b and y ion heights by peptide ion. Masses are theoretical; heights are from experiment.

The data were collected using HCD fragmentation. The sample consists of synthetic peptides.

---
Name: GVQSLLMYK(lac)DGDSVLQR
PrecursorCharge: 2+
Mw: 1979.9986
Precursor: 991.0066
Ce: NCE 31
mz_array: [157.097,175.119,285.156,303.178,372.188,416.262,485.272,515.330,545.280,598.356,602.362,604.305,626.812,632.816,692.332,717.389,748.874,774.410,889.437,892.460,962.496,1089.553,1092.576,1252.617,1264.624,1379.651,1383.657,1496.741,1565.752,1609.825,1696.857,1824.916]
intensity_array: [42,69,55,33,35,43,30,8,13,35,72,2,2,3,7,10,1,89,73,7,5,87,4,100,8,2,95,62,1,3,12,1]
annotation: ["b2","y1","b3","y2","b4","y3","b5","y4","y9^2","b6","y5","b10^2","y10^2","b11^2","y11^2","y6","y12^2","y7","y8","b8","y16^2","y9","b9","y10","b11","b12","y11","y12","b14","y13","y14","y15"]

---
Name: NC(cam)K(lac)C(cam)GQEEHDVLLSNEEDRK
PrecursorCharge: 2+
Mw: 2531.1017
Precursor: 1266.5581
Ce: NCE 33
mz_array: [303.214,877.401,990.485,1317.664]
intensity_array: [61,100,93,61]
annotation: ["y2","y7","y8","y11"]

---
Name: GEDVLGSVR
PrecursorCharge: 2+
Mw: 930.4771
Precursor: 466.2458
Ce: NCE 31
mz_array: [175.119,187.071,266.166,274.187,302.098,315.700,361.219,401.167,418.241,514.251,531.325,571.272,630.393,745.420,757.373]
intensity_array: [17,45,3,2,64,2,5,10,75,1,100,1,22,55,1]
annotation: ["y1","b2","y5^2","y2","b3","y6^2","y3","b4","y4","b5","y5","b6","y6","y7","b8"]

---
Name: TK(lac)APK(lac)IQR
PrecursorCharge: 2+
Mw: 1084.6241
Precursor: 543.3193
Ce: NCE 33
mz_array: [175.119,302.171,303.178,357.219,373.208,392.737,416.262,456.263,492.795,616.378,713.430,783.461,784.468,984.584]
intensity_array: [19,34,7,19,20,5,6,1,2,4,93,1,100,3]
annotation: ["y1","b2","y2","y5^2","b3","y6^2","y3","b7^2","y7^2","y4","y5","b6","y6","y7"]

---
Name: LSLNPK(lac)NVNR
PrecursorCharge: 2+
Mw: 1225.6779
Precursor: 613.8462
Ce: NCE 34
mz_array: [175.119,201.123,289.162,314.207,388.230,400.225,428.250,457.246,502.273,702.389,799.442,913.485,1026.569,1113.601]
intensity_array: [14,24,5,3,3,31,4,3,11,7,100,31,10,7]
annotation: ["y1","b2","y2","b3","y3","y6^2","b4","y7^2","y4","y5","y6","y7","y8","y9"]